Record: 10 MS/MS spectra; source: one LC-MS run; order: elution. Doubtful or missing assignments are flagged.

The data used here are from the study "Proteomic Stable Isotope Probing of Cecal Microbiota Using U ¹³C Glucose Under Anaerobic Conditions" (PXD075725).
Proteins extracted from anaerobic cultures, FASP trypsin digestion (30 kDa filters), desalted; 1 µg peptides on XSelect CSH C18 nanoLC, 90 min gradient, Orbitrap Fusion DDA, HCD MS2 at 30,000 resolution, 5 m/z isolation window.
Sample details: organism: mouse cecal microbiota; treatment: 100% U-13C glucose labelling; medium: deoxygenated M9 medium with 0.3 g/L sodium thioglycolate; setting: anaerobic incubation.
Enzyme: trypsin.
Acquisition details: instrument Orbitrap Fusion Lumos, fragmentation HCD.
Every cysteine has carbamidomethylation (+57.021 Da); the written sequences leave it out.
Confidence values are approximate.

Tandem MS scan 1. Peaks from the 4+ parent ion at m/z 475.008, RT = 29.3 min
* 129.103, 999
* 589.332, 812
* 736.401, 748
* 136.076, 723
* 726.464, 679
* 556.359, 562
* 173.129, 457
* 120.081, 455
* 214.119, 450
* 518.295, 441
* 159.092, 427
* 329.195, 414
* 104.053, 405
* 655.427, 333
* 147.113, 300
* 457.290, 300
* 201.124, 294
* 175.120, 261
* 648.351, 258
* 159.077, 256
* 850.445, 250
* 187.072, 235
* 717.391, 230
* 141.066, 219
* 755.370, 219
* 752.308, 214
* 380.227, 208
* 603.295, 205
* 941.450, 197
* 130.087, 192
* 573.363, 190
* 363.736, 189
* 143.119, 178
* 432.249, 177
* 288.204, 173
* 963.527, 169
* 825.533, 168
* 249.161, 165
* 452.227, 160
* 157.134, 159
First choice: MGSGK[Methyl]GAPEGWVAVVKPGR
Reliability: 0.70
Close rivals: MGSGKGAPE[Methyl]GWVAVVKPGR [0.10]; another sequence or form [0.20]
Observed mass: 1896.003 Da
Identified fragments (first sequence):
imm. M 104.053
imm. W 159.092
y1 175.120
y3 329.195
y7++ 363.736
y12+++ 432.249
y4 457.290
y5 556.359
y18+++ 589.332
b7 603.295
y6 655.427
y7 726.464
y8 825.533

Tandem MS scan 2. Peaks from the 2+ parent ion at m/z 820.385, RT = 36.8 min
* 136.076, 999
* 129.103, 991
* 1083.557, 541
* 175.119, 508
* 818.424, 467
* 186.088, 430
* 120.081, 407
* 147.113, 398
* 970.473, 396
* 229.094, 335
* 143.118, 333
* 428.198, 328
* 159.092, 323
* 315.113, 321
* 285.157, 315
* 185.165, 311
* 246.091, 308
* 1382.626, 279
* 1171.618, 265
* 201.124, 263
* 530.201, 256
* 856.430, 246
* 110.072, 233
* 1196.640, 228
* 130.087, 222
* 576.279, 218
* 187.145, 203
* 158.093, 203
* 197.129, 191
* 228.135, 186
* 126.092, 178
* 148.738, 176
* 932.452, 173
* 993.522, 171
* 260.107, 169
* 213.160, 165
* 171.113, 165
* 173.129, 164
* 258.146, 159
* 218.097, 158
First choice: KAEYN[Deamidated]GNYEIFYK
Reliability: 0.25
Close rivals: KEMEERMSLEETK [0.05]; another sequence or form [0.70]
Observed mass: 1638.755 Da
Identified fragments (first sequence):
imm. F 120.081
y1-H2O 129.103
y1-NH3 130.087
imm. Y 136.076
y1 147.113

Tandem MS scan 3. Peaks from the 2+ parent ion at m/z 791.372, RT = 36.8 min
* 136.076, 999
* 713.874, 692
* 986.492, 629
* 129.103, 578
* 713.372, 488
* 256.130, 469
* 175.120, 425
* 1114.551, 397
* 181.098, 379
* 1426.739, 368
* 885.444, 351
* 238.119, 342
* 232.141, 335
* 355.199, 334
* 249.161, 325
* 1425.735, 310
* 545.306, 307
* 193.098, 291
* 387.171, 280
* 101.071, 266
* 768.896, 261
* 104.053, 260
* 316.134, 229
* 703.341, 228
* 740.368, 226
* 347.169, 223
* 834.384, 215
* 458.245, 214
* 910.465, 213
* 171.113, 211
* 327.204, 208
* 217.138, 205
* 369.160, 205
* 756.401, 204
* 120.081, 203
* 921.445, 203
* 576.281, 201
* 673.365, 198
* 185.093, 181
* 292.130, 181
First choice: TGGPETESYSLLN[Deamidated]GR
Reliability: 0.40
Close rivals: another sequence or form [0.60]
Observed mass: 1580.729 Da
Identified fragments:
imm. Y 136.076
y1 175.120
y2 232.141
y3 347.169
y13-H2O++ 703.341
y8 910.465

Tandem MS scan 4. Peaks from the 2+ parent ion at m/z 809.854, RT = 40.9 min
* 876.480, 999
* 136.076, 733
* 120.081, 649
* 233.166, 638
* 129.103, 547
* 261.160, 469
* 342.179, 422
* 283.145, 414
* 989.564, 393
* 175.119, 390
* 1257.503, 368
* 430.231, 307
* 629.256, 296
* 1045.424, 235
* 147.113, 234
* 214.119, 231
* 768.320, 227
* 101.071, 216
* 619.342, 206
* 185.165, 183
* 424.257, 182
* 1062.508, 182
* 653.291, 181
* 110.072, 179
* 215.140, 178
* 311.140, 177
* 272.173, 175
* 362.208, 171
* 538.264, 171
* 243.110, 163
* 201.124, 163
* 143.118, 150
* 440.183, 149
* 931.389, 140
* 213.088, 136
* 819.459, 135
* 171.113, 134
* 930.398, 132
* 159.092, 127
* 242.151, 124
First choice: FLTPDNYN[Deamidated]DEAYR
Reliability: 0.90
Close rivals: FLTPDN[Deamidated]YNDEAYR [0.05]
Elemental formula: C72H99N17O26; Observed mass: 1617.693 Da
Identified fragments (first sequence):
imm. F 120.081
imm. Y 136.076
y1 175.119
internal-PD 213.088
internal-LT 215.140
a2 233.166
b2 261.160
b3 362.208
y4 538.264
y10++ 629.256
y5 653.291
y6 768.320
y7 931.389
y8 1045.424
y10 1257.503

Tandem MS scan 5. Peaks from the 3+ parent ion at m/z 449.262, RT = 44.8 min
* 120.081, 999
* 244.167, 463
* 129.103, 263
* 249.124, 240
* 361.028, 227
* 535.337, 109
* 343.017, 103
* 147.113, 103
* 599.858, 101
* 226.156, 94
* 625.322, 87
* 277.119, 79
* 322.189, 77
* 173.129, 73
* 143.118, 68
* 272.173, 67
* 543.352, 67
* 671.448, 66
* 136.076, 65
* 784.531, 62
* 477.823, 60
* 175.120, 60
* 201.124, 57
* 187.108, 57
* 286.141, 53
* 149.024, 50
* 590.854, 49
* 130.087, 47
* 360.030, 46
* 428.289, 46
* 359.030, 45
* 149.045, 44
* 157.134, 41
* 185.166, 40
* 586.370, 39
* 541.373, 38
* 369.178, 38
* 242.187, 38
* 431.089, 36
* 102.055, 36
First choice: FEDGILK[Methyl]VSVPK
Reliability: 0.25
Close rivals: another sequence or form [0.75]
Observed mass: 1344.764 Da
Identified fragments:
imm. E 102.055
imm. F 120.081
y1-H2O 129.103
y1-NH3 130.087
y1 147.113
internal-VS 187.108
y2-H2O 226.156
internal-K[Methyl]V 242.187
y2 244.167
a2 249.124
b2 277.119
internal-DGI 286.141
internal-K[Methyl]VSV 428.289
y9++ 477.823
y10++ 535.337
y11-H2O++ 590.854
y11++ 599.858
y6 671.448
y7 784.531

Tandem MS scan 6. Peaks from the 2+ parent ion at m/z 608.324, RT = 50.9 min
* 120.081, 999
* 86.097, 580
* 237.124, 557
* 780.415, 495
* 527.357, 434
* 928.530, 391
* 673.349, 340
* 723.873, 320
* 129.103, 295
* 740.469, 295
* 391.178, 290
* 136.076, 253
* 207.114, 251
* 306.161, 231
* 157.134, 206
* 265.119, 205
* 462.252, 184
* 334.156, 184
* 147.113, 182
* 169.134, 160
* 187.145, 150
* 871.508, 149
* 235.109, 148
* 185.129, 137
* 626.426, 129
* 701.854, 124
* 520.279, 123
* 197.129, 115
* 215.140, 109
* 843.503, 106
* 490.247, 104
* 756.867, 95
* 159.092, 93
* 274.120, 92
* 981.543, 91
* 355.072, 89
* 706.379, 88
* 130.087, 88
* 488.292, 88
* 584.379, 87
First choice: unassigned
Observed mass: 1214.633 Da

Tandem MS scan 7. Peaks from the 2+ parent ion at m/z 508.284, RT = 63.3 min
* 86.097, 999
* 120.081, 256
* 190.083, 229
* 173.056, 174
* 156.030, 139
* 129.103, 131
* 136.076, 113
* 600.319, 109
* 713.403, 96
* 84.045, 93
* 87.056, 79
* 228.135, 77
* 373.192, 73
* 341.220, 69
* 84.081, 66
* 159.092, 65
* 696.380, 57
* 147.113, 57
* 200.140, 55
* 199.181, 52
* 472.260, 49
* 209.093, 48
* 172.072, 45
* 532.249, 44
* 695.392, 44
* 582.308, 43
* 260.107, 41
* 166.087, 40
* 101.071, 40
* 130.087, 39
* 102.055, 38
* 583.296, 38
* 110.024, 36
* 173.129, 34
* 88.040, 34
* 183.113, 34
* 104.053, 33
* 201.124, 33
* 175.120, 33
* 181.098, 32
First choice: QVLMQLING
Reliability: 0.99
Elemental formula: C44H78N12O13S; Observed mass: 1014.553 Da
Identified fragments:
imm. Q-NH3 84.045
imm. L/I 86.097
imm. N 87.056
a1 101.071
imm. M 104.053
y2-H2O 172.072
y2-NH3 173.056
y2 190.083
a2 200.140
b2 228.135
internal-MQ 260.107
b3 341.220
internal-LMQ 373.192
b4 472.260
b5-H2O 582.308
b5-NH3 583.296
b5 600.319
b6-H2O 695.392
b6-NH3 696.380
b6 713.403

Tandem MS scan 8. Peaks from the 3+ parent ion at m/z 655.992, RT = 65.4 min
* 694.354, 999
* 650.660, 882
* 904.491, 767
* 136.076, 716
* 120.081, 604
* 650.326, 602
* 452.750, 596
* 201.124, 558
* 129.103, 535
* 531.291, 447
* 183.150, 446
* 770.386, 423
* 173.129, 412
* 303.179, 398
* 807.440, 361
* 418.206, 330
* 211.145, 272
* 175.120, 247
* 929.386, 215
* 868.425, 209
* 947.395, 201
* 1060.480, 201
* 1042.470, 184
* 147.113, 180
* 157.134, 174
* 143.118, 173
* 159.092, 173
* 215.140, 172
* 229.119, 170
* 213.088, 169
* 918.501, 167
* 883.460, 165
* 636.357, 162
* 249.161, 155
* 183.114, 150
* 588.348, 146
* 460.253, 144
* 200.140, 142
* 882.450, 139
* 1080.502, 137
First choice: EVCDKWELPLYIDGAR with an M+2 precursor
Reliability: 0.99
Elemental formula: C88H134N22O27S; Observed mass: 1964.954 Da (M+2 peak)
Identified fragments:
imm. Y 136.076
imm. W 159.092
y1 175.120
internal-LP-CO 183.150
a2 201.124
internal-LP 211.145
b2 229.119
y3 303.179
y4 418.206
y8++ 452.750
y5 531.291
y6 694.354
y7 807.440
y14++ 868.425
y8 904.491
b7-H2O 929.386
b7 947.395
b8-H2O 1042.470
b8 1060.480

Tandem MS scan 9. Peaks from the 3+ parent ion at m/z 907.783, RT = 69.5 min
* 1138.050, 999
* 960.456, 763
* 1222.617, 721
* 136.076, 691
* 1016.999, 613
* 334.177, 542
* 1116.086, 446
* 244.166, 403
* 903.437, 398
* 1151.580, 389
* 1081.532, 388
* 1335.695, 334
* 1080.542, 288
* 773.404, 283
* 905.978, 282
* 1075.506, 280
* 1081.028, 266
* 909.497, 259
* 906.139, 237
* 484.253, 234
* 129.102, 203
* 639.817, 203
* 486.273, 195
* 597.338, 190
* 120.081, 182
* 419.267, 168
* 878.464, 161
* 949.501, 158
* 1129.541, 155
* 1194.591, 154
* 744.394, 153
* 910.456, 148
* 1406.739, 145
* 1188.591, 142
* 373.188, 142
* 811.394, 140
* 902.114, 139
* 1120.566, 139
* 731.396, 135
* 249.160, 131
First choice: IGYINQLNGQINDLRGELSNCSSR
Reliability: 0.90
Elemental formula: C112H185N37O40S; Observed mass: 2720.327 Da
Identified fragments:
imm. Y 136.076
b3 334.177
y11++ 639.817
p-NH3+++ 902.114
y16++ 903.437
y17++ 960.456
y18++ 1016.999
y19++ 1081.028
y19++ isotope 1081.532
y20-NH3++ 1129.541
y20++ 1138.050
y21++ 1194.591

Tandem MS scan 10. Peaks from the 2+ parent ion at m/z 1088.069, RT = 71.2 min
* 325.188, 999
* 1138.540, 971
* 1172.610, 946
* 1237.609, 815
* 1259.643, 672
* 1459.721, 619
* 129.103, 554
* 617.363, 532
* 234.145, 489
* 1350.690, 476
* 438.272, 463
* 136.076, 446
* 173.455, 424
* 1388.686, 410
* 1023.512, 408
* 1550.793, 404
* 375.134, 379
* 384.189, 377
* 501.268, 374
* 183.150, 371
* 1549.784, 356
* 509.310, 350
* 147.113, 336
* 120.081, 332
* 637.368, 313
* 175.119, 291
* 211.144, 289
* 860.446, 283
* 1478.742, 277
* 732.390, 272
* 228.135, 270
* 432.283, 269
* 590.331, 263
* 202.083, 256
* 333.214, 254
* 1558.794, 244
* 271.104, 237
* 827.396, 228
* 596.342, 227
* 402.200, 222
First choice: NSSIVLVAESPVTGGAMALAER with an M+3 precursor
Reliability: 0.90
Elemental formula: C92H158N26O32S; Observed mass: 2174.123 Da (M+3 peak)
Identified fragments:
y1 175.119
b2 202.083
b3-H2O 271.104
b4-H2O 384.189
b4 402.200
b5 501.268
b6-H2O 596.342
y12 1172.610
y13 1259.643
y14 1388.686
y15 1459.721
y16 1558.794